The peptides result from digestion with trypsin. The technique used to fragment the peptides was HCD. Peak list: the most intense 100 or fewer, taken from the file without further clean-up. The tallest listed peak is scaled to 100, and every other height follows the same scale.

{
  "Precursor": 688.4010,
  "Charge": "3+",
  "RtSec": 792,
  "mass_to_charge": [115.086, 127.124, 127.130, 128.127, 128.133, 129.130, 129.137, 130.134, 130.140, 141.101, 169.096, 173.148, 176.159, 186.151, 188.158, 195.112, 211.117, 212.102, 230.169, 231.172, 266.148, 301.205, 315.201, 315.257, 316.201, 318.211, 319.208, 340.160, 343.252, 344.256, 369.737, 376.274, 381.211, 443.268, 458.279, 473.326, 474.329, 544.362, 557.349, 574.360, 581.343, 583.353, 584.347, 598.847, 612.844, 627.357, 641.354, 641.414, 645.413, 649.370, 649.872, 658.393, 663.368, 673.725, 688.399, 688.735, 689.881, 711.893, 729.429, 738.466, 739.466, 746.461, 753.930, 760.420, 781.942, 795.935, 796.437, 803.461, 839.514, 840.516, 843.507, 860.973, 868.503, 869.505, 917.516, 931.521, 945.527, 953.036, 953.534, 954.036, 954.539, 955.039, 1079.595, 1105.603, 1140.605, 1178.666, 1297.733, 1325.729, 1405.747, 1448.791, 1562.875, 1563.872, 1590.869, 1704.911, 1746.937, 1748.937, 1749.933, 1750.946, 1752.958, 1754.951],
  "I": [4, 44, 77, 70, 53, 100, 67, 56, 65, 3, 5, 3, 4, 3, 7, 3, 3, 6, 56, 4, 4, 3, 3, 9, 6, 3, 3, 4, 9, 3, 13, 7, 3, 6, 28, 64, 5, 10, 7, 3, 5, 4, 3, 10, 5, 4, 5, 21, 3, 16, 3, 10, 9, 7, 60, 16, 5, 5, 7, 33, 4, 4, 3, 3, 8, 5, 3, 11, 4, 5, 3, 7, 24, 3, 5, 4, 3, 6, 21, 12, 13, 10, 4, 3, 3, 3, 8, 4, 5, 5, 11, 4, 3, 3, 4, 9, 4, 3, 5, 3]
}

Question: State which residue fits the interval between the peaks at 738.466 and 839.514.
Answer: Gap of 101.048 observed, consistent with residue mass 101.048 for threonine (T).

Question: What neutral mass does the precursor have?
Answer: A neutral mass of 2062.181 Da follows from (m/z − 1.00728) × 3.

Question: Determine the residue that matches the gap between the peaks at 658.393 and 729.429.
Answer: The match is alanine (A): gap 71.036, residue mass 71.037.

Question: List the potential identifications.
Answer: (+229.16)-LDVTARPNQTPPAPK(+229.16), almost certain

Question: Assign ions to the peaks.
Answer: 127.124 reporter ion; 127.130 reporter ion; 128.127 reporter ion; 128.133 reporter ion; 129.130 reporter ion; 129.137 reporter ion; 130.134 reporter ion; 130.140 reporter ion; 141.101 internal PA-CO; 169.096 internal PA; 195.112 internal PP; 212.102 internal PN; 230.169 cleaved tag; 231.172 cleaved tag M+1; 266.148 internal PPA; 315.257 a1; 340.160 internal PNQ; 343.252 b1; 344.256 b1 M+1; 369.737 y5++; 376.274 y1; 443.268 b6++; 458.279 b2; 473.326 y2; 474.329 y2 M+1; 544.362 y3; 557.349 b3; 612.844 b9++; 641.414 y4; 658.393 b4; 663.368 b10++; 688.399 prec+++; 688.735 prec+++ M+1; 711.893 b11++; 729.429 b5; 738.466 y5; 739.466 y5 M+1; 753.930 y12++; 760.420 b12++; 795.935 b13++; 796.437 b13++ M+1; 803.461 y13++; 839.514 y6; 860.973 y14++; 868.503 b6-NH3; 869.505 b6-NH3 M+1; 1079.595 b8-NH3; 1178.666 y9; 1297.733 a10; 1325.729 b10; 1405.747 b11-NH3; 1562.875 a13; 1563.872 a13 M+1; 1590.869 b13